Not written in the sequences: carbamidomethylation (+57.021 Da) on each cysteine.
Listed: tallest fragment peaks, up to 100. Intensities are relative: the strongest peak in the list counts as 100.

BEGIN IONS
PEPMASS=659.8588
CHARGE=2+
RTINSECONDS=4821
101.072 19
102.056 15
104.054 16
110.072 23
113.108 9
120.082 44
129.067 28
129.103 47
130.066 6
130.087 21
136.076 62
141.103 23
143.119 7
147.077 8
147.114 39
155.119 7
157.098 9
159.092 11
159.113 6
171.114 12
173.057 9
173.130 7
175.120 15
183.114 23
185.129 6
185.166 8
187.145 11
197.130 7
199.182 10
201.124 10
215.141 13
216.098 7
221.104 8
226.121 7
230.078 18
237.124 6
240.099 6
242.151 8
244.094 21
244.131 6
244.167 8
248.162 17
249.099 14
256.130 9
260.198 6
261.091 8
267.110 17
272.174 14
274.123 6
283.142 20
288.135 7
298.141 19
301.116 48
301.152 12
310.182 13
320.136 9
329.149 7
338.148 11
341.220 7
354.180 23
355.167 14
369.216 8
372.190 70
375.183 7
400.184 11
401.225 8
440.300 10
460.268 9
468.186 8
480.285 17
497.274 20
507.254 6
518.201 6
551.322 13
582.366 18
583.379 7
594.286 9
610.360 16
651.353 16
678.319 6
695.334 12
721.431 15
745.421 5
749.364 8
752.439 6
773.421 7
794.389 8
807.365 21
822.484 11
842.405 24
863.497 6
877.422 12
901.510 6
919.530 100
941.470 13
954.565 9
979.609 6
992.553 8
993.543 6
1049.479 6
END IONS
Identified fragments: 147.114: y1 | 310.182: y2 | 480.285: y4 | 551.322: y5 | 721.431: y7 | 822.484: y8 | 919.530: y9 | 460.268: y9++ | 129.067: b2 | 244.094: b3 | 301.116: b4 | 400.184: b5 | 129.103: y1-H2O | 130.087: y1-NH3 | 101.072: a2 | 216.098: a3 | 372.190: a5 | 230.078: internal GDG | 242.151: internal GLA | 256.130: internal PTG | 329.149: internal GDGV | 369.216: internal PTGL | 497.274: internal PTGLAG | 136.076: Imm-Y
Best hit: AGDGVPTGLAGIYK - 99%
PTMs: none
Chemical formula: C59H95N15O19
Precursor mass error: +7.7 ppm
From protein: NADH dehydrogenase [ubiquinone] 1 alpha subcomplex subunit MCI4 (MCI4, Q5A995)
Residues: 22-35
Organism: Candida albicans
Measured neutral mass: 1317.703 Da

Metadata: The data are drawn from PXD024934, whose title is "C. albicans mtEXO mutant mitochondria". The biological material was derived from Candida albicans. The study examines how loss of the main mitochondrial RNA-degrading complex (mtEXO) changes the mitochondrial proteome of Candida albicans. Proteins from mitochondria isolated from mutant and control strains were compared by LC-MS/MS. Sample conditions: material: isolated mitochondria; extract: FASP trypsin digest. For digestion, trypsin was used. Instrument used: LTQ Orbitrap Elite. Fragmentation used: HCD.